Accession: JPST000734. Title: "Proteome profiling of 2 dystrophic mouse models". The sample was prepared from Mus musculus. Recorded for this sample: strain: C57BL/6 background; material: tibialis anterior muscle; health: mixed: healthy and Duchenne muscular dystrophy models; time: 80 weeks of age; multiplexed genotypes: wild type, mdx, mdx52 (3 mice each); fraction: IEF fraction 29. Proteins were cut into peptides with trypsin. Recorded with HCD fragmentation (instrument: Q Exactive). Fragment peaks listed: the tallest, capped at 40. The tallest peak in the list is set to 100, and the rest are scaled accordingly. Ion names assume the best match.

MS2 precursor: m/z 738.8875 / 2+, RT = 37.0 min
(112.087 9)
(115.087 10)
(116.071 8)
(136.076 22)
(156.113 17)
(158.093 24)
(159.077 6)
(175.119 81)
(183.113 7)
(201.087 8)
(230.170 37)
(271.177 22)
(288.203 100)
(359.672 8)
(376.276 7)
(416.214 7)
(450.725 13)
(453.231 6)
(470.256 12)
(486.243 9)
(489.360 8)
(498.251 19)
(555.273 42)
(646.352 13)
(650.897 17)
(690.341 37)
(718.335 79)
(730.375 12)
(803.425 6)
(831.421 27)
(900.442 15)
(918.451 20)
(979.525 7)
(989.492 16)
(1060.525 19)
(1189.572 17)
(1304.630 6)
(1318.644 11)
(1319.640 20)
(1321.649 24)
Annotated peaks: y1 175.119 | y2 288.203 | y6 646.352 | y9 979.525 | b3 498.251 | b4 555.273 | b5 718.335 | b6 831.421 | b7 918.451 | b8 989.492 | b9 1060.525 | b10 1189.572 | y1-NH3 158.093 | y2-NH3 271.177 | b7-H2O 900.442 | a3 470.256 | a5 690.341 | a6 803.425 | parent-NH3^2+ 730.375 | int. SA 159.077 | int. AE 201.087 | immonium R-NH3 112.087 | immonium Y 136.076 | intact tag 230.170
Leading candidate: (+229.16)-D(-18.01)GNGYISAAELR
Assignment confidence: highly likely, 85%
Calculated mass: 1475.7571 Da
Error: +2.2 ppm
Bond coverage: 9 of 11
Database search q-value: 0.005
Order taken from the database: D1-N3